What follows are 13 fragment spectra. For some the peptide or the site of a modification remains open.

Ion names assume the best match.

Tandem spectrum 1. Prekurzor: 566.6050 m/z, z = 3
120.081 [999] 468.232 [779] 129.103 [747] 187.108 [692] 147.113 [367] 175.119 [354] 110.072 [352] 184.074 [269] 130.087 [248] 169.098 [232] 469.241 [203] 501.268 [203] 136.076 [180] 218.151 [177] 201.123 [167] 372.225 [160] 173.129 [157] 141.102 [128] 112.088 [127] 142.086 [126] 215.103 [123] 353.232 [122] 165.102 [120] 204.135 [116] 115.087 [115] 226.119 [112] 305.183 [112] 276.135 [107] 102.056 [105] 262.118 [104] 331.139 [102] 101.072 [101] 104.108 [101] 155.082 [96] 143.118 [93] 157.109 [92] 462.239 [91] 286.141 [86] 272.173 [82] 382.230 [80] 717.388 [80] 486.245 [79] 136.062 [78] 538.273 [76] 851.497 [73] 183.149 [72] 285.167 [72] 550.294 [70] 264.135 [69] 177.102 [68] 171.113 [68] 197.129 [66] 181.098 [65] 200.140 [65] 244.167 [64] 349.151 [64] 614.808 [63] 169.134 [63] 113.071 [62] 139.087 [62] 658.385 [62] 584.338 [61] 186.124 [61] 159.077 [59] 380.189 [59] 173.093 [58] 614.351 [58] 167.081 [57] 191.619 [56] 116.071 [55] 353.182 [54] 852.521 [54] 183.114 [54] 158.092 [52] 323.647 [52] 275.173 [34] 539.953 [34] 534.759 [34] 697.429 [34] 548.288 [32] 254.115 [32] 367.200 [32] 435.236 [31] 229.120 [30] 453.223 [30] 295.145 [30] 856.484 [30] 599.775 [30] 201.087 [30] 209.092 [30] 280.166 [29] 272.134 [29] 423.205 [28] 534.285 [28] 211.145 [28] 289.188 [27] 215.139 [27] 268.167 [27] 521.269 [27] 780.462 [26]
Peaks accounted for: 147.113 y1+ | 204.135 y2+ | 275.173 y3+ | 372.225 y4+ | 501.268 y5+ | 157.109 b2++ | 453.223 b7++ | 534.759 b8++ | 129.103 y1-H2O+ | 130.087 y1-NH3+ | 186.124 y2-H2O+ | 187.108 y2-NH3+ | 382.230 b3-H3PO4+ | 191.619 b3-H3PO4++ | 323.647 b5-H2O++ | 380.189 b6-H2O++ | 614.808 b10-H3PO4++ | 226.119 int. PAG | 101.072 Q immonium | 102.056 E immonium | 112.088 R-NH3 immonium | 136.076 Y immonium
Peptide matches:
* RRS[Phospho]PSIQYEEPAGK - high

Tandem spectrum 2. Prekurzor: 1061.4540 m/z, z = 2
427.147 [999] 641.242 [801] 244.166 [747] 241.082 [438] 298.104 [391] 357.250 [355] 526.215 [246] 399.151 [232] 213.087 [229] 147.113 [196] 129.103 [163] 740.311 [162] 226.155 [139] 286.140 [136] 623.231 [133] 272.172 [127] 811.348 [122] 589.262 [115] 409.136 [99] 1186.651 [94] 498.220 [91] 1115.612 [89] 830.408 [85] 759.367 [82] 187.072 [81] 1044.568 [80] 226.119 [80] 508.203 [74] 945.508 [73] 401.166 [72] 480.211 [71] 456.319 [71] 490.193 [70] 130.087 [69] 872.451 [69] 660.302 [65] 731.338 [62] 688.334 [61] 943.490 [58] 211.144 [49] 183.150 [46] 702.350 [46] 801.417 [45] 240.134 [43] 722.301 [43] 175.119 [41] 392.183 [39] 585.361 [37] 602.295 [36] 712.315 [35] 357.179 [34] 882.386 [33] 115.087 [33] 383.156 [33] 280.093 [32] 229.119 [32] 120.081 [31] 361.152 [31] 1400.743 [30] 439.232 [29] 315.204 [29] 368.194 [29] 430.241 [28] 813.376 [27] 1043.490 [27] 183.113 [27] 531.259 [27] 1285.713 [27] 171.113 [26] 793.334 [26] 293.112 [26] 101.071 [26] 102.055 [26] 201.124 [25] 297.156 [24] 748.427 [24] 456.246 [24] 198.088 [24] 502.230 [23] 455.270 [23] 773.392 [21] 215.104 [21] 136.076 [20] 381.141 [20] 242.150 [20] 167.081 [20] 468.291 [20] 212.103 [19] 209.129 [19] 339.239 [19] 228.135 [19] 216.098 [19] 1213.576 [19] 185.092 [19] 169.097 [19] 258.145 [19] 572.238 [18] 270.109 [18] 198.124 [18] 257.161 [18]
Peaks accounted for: 147.113 y1+ | 244.166 y2+ | 357.250 y3+ | 456.319 y4+ | 585.361 y5+ | 748.427 y6+ | 1043.490 y8+ | 129.103 y1-H2O+ | 130.087 y1-NH3+ | 226.155 y2-H2O+ | 339.239 y3-H2O+ | 945.508 y8-H3PO4+ | 1044.568 y9-H3PO4+ | 1115.612 y10-H3PO4+ | 1186.651 y11-H3PO4+ | 1285.713 y12-H3PO4+ | 1400.743 y13-H3PO4+ | 241.082 b2-H3PO4+ | 298.104 b3-H3PO4+ | 427.147 b4-H3PO4+ | 526.215 b5-H3PO4+ | 641.242 b6-H3PO4+ | 740.311 b7-H3PO4+ | 811.348 b8-H3PO4+ | 882.386 b9-H3PO4+ | 171.113 int. VA | 183.150 int. LP-CO | 187.072 int. EG | 201.124 int. EV-CO | 211.144 int. LP | 215.104 int. VD | 229.119 int. EV | 242.150 int. VAA | 286.140 int. GEV | 293.112 int. YE | 357.179 int. DVAA | 392.183 int. YEV | 401.166 int. GEVD | 101.071 Q immonium | 102.055 E immonium | 136.076 Y immonium
Peptide matches:
* [Acetyl]-S[Phospho]EGEVDVAAVS[Phospho]QYEVLPK - very high

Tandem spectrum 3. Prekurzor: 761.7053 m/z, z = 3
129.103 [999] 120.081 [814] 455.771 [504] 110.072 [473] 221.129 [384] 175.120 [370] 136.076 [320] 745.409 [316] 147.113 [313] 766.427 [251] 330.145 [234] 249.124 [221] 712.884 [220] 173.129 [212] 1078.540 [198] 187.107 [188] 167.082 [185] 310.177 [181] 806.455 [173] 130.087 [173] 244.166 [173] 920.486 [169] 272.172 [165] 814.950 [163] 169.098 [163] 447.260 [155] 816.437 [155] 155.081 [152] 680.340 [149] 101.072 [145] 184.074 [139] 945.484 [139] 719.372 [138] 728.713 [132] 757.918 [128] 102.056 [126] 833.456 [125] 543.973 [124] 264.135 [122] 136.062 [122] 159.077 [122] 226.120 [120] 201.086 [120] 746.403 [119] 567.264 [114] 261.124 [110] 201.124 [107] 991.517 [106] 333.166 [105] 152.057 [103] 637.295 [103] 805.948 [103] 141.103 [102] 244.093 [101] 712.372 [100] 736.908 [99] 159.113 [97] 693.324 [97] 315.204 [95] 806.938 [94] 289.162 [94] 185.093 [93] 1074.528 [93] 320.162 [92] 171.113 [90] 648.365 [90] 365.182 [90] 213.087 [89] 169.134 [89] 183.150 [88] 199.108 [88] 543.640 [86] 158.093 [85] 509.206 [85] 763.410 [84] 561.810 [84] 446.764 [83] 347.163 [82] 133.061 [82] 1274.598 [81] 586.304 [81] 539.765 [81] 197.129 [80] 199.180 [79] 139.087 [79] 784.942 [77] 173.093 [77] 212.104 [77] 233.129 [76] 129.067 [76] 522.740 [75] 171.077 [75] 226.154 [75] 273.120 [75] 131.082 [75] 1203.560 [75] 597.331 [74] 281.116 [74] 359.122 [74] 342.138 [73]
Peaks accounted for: 175.120 y1+ | 272.172 y2+ | 455.771 y7++ | 561.810 y9++ | 597.331 y10++ | 766.427 y14++ | 814.950 y15++ | 159.077 b2+ | 273.120 b3+ | 158.093 y1-NH3+ | 446.764 y7-H2O++ | 447.260 y7-NH3++ | 757.918 y14-NH3++ | 805.948 y15-H2O++ | 131.082 a2+ | 101.072 Q immonium | 806.455 y15-H2O++ 13C
Peptide matches:
* TGNNTS[Phospho]PPGAIAPDQRPTRPR - moderate
* TGNNT[Phospho]SPPGAIAPDQRPTRPR - very low
The site of the modification is ambiguous.

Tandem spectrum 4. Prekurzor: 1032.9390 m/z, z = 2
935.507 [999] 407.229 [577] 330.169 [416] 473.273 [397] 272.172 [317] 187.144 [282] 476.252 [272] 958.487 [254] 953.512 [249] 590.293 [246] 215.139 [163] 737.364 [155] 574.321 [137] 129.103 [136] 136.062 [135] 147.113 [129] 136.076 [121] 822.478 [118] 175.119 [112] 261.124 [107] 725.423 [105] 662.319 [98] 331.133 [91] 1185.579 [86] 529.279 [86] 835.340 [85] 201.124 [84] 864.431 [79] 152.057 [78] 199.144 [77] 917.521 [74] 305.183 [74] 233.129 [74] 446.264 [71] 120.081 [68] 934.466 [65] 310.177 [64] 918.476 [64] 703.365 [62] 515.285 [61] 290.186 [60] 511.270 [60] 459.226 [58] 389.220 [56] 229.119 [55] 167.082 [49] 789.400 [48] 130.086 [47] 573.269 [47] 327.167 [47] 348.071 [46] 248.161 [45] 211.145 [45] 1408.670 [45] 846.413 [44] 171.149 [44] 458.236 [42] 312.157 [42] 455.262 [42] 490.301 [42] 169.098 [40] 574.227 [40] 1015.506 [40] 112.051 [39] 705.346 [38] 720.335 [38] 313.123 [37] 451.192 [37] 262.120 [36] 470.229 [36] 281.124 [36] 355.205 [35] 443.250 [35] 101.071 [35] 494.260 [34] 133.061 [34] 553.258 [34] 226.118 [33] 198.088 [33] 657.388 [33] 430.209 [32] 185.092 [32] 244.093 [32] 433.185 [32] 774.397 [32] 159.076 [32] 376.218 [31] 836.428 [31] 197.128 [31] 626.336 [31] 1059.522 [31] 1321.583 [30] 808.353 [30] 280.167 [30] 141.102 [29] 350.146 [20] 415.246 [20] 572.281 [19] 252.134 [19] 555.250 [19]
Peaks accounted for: 147.113 y1+ | 248.161 y2+ | 305.183 y3+ | 376.218 y4+ | 473.273 y5+ | 574.321 y6+ | 703.365 y7+ | 774.397 y8+ | 958.487 y10+ | 1059.522 y11+ | 215.139 b2+ | 330.169 b3+ | 443.250 b4+ | 129.103 y1-H2O+ | 130.086 y1-NH3+ | 455.262 y5-H2O+ | 1185.579 y13-H3PO4+ | 197.128 b2-H2O+ | 312.157 b3-H2O+ | 187.144 a2+ | 226.118 int. PAG | 327.167 int. TPAG
Peptide matches:
* TIDLTS[Phospho]AGS[Phospho]TPSAETPAGTK - very low
* TIDLT[Phospho]SAGS[Phospho]TPSAETPAGTK - very low
* TIDLTS[Phospho]AGST[Phospho]PSAETPAGTK - very low
* TIDLT[Phospho]SAGST[Phospho]PSAETPAGTK - very low
The site of the modification is ambiguous.

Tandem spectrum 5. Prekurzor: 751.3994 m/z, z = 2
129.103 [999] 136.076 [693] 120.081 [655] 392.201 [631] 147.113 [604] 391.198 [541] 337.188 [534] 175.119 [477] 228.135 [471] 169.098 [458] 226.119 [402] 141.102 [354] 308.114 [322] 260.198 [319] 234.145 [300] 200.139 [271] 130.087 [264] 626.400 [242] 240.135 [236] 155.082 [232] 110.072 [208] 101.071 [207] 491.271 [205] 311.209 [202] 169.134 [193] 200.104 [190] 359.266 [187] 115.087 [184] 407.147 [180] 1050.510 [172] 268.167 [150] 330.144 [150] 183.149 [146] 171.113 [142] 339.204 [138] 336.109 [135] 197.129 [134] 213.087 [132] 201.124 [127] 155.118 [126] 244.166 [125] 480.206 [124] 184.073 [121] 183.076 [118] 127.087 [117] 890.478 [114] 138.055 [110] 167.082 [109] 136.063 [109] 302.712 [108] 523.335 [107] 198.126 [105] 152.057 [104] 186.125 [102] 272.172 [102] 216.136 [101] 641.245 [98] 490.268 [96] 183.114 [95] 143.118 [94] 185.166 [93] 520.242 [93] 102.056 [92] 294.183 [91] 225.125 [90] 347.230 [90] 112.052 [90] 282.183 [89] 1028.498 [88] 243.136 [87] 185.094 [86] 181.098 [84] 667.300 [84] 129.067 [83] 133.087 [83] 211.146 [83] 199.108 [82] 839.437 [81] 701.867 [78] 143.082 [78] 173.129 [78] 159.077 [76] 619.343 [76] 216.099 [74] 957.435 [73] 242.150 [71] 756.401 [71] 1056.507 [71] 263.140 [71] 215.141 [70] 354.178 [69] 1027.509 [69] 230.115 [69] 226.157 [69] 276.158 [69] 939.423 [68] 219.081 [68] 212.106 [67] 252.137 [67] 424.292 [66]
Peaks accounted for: 147.113 y1+ | 260.198 y2+ | 359.266 y3+ | 890.478 y8+ | 1050.510 y9+ | 171.113 b2+ | 268.167 b3+ | 339.204 b4+ | 129.103 y1-H2O+ | 130.087 y1-NH3+ | 143.118 a2+ | 311.209 a4+
Peptide matches:
* LGPALC[Carbamidomethyl]C[Carbamidomethyl]GNTVVLK - high

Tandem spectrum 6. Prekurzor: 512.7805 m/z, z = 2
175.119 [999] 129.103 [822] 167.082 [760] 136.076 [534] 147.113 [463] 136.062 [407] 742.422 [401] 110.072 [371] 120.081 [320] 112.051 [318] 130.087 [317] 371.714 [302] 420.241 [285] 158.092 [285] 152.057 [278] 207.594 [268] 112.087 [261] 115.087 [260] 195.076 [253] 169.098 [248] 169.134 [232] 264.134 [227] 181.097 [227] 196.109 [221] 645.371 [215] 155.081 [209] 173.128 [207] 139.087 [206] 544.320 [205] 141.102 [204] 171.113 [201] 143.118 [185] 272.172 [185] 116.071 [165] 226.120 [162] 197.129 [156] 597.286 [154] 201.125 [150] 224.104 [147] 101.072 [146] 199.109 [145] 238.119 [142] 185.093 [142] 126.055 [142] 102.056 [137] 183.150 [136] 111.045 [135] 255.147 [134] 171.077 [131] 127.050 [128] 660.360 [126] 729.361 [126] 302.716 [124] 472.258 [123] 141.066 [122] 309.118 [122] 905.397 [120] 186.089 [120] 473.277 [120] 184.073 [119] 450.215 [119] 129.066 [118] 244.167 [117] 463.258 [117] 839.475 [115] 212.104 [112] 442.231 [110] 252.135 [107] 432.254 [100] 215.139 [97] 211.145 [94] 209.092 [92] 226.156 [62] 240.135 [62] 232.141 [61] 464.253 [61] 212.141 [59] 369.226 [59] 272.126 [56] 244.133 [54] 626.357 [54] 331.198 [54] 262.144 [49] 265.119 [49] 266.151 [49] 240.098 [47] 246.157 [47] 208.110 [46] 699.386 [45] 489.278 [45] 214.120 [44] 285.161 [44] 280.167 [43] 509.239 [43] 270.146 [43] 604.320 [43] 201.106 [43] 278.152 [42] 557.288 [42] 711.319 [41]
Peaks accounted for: 175.119 y1+ | 544.320 y5+ | 645.371 y6+ | 742.422 y7+ | 371.714 y7++ | 839.475 y8+ | 420.241 y8++ | 186.089 b2+ | 158.092 a2+ | 255.147 a3+ | 101.072 Q immonium | 112.087 R-NH3 immonium
Peptide matches:
* ANPPTAGQIR - very high

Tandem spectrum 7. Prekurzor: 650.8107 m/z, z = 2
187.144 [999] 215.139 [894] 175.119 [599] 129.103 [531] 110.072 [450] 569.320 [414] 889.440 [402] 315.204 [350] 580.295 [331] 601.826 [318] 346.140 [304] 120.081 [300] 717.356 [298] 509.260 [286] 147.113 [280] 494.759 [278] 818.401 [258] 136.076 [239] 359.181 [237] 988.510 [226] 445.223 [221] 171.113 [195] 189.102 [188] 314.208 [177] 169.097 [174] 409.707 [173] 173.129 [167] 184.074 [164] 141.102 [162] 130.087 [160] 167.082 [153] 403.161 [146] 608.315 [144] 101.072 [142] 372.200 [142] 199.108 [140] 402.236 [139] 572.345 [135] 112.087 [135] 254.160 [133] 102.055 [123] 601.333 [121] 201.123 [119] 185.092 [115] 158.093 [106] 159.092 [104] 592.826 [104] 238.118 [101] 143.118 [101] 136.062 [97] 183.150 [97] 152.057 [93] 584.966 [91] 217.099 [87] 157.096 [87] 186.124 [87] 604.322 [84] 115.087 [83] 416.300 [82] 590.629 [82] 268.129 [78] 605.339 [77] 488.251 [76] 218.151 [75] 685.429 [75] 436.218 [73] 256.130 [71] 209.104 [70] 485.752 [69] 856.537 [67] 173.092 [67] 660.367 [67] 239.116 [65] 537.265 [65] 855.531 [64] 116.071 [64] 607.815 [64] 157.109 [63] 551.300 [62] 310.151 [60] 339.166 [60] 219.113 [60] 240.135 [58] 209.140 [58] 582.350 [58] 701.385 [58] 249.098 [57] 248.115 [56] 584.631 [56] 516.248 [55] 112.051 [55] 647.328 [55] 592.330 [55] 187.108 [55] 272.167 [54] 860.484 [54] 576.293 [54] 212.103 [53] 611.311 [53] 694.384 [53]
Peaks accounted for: 175.119 y1+ | 215.139 b2+ | 314.208 b3+ | 694.384 b7+ | 157.109 y1-H2O+ | 158.093 y1-NH3+ | 372.200 y3-H3PO4+ | 509.260 y4-H3PO4+ | 580.295 y5-H3PO4+ | 717.356 y6-H3PO4+ | 359.181 y6-H3PO4++ | 818.401 y7-H3PO4+ | 409.707 y7-H3PO4++ | 889.440 y8-H3PO4+ | 445.223 y8-H3PO4++ | 988.510 y9-H3PO4+ | 494.759 y9-H3PO4++ | 551.300 y10-H3PO4++ | 605.339 b6-H2O+ | 187.144 a2+ | 601.826 precursor-H3PO4++ | 143.118 int. VA-CO | 171.113 int. VA | 173.092 int. AT | 209.104 int. HA | 239.116 int. TH | 310.151 int. ATH | 101.072 Q immonium | 110.072 H immonium | 112.087 R-NH3 immonium
Peptide matches:
* TLVATHAHQS[Phospho]R - very high

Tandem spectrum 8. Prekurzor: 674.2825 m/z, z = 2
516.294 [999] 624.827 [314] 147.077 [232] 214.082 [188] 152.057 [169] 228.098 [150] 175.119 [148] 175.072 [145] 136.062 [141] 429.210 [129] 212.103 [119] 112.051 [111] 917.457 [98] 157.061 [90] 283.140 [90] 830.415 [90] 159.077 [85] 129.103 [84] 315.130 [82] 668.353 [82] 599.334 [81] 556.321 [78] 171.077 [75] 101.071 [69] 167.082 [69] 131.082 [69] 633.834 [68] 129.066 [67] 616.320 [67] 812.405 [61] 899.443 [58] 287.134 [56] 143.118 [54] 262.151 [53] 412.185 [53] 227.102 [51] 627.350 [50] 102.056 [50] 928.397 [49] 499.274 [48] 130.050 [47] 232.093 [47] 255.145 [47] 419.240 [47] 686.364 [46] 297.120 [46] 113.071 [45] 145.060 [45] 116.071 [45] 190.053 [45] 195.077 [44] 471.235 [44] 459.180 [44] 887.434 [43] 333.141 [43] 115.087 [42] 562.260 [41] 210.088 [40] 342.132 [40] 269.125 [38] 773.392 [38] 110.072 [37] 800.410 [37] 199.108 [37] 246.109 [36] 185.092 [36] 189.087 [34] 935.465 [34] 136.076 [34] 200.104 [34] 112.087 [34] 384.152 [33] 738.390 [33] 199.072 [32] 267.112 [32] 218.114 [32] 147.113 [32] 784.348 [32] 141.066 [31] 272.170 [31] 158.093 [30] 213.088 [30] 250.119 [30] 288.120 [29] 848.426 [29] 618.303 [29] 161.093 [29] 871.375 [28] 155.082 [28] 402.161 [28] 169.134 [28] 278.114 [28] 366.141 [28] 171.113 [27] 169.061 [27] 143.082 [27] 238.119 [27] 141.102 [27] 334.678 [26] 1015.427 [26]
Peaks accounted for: 175.119 y1+ | 419.240 y3+ | 516.294 y4+ | 784.348 y6+ | 871.375 y7+ | 928.397 y8+ | 1015.427 y9+ | 175.072 b2+ | 232.093 b3+ | 333.141 b4+ | 158.093 y1-NH3+ | 499.274 y4-NH3+ | 599.334 y5-H3PO4+ | 686.364 y6-H3PO4+ | 773.392 y7-H3PO4+ | 830.415 y8-H3PO4+ | 917.457 y9-H3PO4+ | 157.061 b2-H2O+ | 214.082 b3-H2O+ | 315.130 b4-H2O+ | 402.161 b5-H2O+ | 459.180 b6-H2O+ | 147.077 a2+ | 228.098 int. SGT-H2O | 246.109 int. SGT | 112.087 R-NH3 immonium
Peptide matches:
* SSGTSGSST[Phospho]PPFR - high
* SSGTSGSS[Phospho]TPPFR - very low
The site of the modification is ambiguous.

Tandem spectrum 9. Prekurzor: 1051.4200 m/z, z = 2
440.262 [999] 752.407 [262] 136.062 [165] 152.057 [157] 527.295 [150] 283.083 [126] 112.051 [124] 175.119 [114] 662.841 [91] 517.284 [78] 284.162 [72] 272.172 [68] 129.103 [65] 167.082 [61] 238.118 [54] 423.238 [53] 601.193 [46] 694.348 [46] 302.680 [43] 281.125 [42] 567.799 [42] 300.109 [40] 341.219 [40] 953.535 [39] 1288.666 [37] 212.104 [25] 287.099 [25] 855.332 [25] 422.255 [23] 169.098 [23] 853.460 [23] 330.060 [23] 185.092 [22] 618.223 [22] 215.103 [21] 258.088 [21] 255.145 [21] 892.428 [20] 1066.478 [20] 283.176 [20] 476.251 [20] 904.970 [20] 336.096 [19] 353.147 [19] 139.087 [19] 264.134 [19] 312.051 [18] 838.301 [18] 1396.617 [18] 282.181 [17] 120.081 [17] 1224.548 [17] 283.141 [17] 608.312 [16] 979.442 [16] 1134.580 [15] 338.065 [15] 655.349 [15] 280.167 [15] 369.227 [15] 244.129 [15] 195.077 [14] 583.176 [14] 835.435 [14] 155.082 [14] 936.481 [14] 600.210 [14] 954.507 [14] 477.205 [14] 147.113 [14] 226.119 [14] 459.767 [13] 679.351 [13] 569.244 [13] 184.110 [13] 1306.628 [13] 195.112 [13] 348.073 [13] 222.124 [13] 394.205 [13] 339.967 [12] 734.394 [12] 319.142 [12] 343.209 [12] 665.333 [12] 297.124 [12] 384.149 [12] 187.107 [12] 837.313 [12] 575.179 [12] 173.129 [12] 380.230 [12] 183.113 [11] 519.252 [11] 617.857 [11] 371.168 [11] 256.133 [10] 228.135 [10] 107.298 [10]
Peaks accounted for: 175.119 y1+ | 272.172 y2+ | 527.295 y5+ | 655.349 y7+ | 752.407 y8+ | 853.460 y9+ | 954.507 y10+ | 287.099 b3+ | 255.145 y2-NH3+ | 734.394 y8-H2O+ | 567.799 y12-H3PO4++ | 1288.666 y14-H3PO4+ | 618.223 b6-H3PO4+ | 226.119 int. PGA | 283.141 int. GAPG | 319.142 int. GNF | 336.096 int. PGT[Phospho] | 120.081 F immonium
Peptide matches:
* DGNFS[Phospho]DPGT[Phospho]PTTPGAPGTPR - moderate
* DGNFS[Phospho]DPGTPTT[Phospho]PGAPGTPR - very low
* DGNFS[Phospho]DPGTPT[Phospho]TPGAPGTPR - very low
The site of the modification is ambiguous.

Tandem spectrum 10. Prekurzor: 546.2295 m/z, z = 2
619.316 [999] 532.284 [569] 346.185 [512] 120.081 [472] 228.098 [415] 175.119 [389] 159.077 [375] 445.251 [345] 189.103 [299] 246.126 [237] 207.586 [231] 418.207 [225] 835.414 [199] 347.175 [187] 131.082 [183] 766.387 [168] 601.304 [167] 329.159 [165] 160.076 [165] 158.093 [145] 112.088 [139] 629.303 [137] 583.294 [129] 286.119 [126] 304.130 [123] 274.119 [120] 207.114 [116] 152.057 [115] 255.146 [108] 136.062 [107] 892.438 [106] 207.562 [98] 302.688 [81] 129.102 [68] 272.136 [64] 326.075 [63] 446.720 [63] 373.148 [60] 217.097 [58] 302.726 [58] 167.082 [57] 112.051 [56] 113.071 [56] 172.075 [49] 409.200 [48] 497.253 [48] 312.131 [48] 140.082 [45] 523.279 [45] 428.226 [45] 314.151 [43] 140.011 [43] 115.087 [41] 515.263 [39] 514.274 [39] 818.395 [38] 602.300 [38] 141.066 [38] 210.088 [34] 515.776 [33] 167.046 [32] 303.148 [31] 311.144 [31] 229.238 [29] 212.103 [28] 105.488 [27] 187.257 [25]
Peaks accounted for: 175.119 y1+ | 346.185 y3+ | 445.251 y4+ | 532.284 y5+ | 619.316 y6+ | 766.387 y7+ | 159.077 b2+ | 326.075 b3+ | 158.093 y1-NH3+ | 272.136 y2-NH3+ | 329.159 y3-NH3+ | 428.226 y4-NH3+ | 514.274 y5-H2O+ | 515.263 y5-NH3+ | 601.304 y6-H2O+ | 835.414 y8-H3PO4+ | 418.207 y8-H3PO4++ | 446.720 y9-H3PO4++ | 141.066 b2-H2O+ | 228.098 b3-H3PO4+ | 131.082 a2+ | 112.088 R-NH3 immonium | 120.081 F immonium
Peptide matches:
* TGS[Phospho]FSSVGNR - very high

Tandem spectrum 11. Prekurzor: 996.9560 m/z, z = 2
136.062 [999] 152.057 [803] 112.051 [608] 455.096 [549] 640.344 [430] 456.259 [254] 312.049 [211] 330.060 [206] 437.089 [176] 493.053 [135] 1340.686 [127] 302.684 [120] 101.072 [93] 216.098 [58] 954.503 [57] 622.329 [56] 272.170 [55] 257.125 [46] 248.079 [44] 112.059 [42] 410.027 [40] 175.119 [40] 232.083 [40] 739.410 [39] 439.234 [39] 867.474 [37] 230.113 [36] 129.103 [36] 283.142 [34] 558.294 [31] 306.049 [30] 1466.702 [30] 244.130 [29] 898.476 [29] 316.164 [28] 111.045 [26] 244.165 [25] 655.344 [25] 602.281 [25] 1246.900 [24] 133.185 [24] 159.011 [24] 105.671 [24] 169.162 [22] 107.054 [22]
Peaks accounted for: 175.119 y1+ | 456.259 y4+ | 640.344 y6+ | 739.410 y7+ | 867.474 y9+ | 954.503 y10+ | 1340.686 y14+ | 439.234 y4-NH3+ | 283.142 b3-H2O+ | 101.072 Q immonium
Peptide matches:
* ATQQGS[Phospho]PTSTSGAVPSPPSR - moderate
* ATQQGSPTS[Phospho]TSGAVPSPPSR - very low
* ATQQGSPTST[Phospho]SGAVPSPPSR - very low
The site of the modification is ambiguous.

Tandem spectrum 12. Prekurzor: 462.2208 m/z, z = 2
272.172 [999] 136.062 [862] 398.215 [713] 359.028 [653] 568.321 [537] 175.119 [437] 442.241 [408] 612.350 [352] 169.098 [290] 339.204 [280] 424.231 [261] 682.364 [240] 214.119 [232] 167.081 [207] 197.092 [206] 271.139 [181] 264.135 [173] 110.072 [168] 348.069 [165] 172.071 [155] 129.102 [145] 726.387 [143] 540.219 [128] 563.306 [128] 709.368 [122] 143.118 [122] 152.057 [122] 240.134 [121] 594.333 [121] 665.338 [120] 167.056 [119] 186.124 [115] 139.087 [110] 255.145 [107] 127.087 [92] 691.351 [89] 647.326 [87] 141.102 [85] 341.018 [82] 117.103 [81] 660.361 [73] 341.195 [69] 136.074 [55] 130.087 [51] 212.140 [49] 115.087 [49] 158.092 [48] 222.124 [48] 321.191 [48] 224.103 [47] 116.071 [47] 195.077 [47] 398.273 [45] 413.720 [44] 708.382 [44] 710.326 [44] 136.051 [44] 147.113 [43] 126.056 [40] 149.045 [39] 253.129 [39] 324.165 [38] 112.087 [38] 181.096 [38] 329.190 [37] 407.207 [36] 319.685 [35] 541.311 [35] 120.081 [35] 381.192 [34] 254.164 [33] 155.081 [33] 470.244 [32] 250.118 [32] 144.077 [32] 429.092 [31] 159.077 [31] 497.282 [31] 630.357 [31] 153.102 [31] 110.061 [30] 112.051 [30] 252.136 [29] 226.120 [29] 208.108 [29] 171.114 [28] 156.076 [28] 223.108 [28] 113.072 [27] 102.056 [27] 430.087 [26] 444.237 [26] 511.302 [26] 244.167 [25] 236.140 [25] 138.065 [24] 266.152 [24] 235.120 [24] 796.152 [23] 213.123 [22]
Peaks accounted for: 175.119 y1+ | 272.172 y2+ | 540.219 y4+ | 710.326 y6+ | 214.119 b2+ | 271.139 b3+ | 158.092 y1-NH3+ | 254.164 y2-H2O+ | 255.145 y2-NH3+ | 341.195 y3-H3PO4+ | 442.241 y4-H3PO4+ | 612.350 y6-H3PO4+ | 726.387 y7-H3PO4+ | 197.092 b2-NH3+ | 253.129 b3-H2O+ | 186.124 a2+ | 112.087 R-NH3 immonium
Peptide matches:
* VNGITS[Phospho]PR - very high

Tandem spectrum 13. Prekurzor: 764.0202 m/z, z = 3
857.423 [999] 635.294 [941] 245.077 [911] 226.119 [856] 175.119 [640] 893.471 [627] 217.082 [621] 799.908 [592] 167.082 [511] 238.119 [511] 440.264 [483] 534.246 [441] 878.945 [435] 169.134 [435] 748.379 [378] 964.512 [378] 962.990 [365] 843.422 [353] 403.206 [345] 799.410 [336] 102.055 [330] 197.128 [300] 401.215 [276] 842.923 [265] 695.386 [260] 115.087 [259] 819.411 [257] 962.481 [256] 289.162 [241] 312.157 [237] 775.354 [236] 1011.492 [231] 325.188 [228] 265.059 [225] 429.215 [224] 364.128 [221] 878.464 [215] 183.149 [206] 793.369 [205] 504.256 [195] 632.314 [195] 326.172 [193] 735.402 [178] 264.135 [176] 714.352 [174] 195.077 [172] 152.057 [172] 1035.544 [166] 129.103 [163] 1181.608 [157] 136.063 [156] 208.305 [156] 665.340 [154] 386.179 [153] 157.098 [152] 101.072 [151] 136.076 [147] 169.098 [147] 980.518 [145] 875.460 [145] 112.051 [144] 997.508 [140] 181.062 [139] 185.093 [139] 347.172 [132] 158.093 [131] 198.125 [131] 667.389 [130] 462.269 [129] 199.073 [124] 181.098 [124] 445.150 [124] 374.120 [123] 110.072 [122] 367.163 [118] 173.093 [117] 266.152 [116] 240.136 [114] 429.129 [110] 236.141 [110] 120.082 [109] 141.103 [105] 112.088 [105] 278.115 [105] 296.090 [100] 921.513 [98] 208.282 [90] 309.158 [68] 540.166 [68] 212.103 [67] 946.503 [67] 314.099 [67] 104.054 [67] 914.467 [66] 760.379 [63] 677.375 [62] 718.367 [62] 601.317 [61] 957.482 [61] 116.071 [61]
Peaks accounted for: 175.119 y1+ | 462.269 y4+ | 735.402 y7+ | 893.471 y9+ | 964.512 y10+ | 1035.544 y11+ | 635.294 b5+ | 793.369 b7+ | 158.093 y1-NH3+ | 718.367 y7-NH3+ | 875.460 y9-H2O+ | 946.503 y10-H2O+ | 440.264 b4-H3PO4+ | 695.386 b7-H3PO4+ | 775.354 b7-H2O+ | 112.088 R-NH3 immonium
Peptide matches:
* RTS[Phospho]LPSAPS[Phospho]PTAAGTSSVSLSR - moderate
* RT[Phospho]SLPSAPS[Phospho]PTAAGTSSVSLSR - very low
The site of the modification is ambiguous.

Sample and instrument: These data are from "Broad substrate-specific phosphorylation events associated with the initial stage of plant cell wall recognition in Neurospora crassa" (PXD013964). The sample was taken from Neurospora crassa. Protein digestion was performed with trypsin. Note that the instrument was Q Exactive.